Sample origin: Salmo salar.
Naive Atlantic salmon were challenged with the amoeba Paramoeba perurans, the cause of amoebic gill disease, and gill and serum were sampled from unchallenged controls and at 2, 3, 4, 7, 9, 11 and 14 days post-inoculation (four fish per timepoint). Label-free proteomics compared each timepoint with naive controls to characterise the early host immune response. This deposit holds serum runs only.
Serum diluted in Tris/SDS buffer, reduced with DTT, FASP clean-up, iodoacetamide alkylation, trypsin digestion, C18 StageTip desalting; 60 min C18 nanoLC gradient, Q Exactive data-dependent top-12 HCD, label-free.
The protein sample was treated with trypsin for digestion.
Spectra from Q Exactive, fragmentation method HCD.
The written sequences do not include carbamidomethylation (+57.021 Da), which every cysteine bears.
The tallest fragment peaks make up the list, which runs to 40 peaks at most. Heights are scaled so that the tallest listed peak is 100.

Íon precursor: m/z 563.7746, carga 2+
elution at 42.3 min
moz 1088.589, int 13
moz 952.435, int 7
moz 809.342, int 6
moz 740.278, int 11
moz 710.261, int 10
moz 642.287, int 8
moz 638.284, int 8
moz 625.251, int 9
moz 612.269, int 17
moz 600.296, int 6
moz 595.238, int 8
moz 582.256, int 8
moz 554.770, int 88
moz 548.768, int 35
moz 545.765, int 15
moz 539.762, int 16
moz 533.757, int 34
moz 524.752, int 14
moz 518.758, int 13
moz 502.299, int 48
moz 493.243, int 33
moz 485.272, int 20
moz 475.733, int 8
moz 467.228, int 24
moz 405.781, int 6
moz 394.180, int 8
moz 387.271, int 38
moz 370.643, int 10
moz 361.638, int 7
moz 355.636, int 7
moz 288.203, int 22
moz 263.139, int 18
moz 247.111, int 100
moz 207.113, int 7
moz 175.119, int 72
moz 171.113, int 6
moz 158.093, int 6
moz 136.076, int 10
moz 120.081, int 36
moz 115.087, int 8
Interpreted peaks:
y1-NH3	158.093
y1	175.119
y2	288.203
y3	387.271
y8-H2O(2+)	475.733
y4-NH3	485.272
y4	502.299
precursor-H2O(2+)	554.770
b6	625.251
b7	740.278
b9	952.435
Ranked matches:
- SASILDDVLR with a calcium ion in place of two protons (+37.947 Da); the site is not settled (30%)
- other (70%)
Measured neutral mass: 1125.535 Da